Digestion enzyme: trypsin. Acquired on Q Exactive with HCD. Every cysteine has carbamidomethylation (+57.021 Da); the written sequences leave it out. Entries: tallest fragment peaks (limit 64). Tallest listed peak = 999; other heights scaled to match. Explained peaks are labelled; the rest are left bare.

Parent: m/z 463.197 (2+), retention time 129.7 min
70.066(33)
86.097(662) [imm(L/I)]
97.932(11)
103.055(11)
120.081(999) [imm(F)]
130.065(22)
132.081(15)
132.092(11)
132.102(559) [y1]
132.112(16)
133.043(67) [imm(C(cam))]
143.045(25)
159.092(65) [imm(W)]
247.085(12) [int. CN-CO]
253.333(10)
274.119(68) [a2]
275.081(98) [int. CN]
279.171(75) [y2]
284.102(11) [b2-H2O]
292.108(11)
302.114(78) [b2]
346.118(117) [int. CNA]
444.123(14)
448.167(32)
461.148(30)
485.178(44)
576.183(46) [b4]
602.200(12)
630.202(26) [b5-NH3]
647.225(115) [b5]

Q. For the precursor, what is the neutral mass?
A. Take the m/z, subtract 1.00728, multiply what remains by 2, and you get 924.379 Da.

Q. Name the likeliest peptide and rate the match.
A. DWCNAFL
Confidence: 98%